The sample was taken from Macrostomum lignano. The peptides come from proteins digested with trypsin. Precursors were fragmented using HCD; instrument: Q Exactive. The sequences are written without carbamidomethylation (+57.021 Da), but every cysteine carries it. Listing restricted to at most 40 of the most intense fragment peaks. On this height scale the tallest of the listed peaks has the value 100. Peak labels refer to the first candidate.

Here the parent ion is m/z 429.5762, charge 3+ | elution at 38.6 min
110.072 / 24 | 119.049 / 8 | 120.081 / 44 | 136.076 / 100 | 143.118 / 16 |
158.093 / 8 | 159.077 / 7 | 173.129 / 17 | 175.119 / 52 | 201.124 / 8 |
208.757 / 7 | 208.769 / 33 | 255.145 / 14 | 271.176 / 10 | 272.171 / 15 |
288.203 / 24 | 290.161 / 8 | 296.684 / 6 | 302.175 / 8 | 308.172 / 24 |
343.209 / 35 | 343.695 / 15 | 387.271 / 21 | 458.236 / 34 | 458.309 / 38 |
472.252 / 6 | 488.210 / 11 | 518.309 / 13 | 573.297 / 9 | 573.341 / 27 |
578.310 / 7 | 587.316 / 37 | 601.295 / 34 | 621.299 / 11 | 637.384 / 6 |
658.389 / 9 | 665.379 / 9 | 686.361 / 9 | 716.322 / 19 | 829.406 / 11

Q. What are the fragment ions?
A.
m/z 175.119: y1 +R
m/z 288.203: y2 +L
m/z 387.271: y3 +V
m/z 458.309: y4 +A
m/z 573.341: y5 +D
m/z 587.316: y10²⁺
m/z 201.124: b2 +IS
m/z 472.252: b4 +RD
m/z 601.295: b5 +E
m/z 829.406: b7 +LD
m/z 158.093: y1-NH3
m/z 271.176: y2-NH3
m/z 578.310: y10-H2O²⁺
m/z 173.129: a2
m/z 573.297: a5
m/z 488.210: internal-SRDE

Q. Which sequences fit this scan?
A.
  ISRDELDAVLR: firm
Another precursor seems to contribute: GLHPLFYDAPR (3+, m/z 429.23): y2 272.171, b3 308.172, y3 343.209, y4 458.236, b5 518.309, y5 621.299, b6 665.379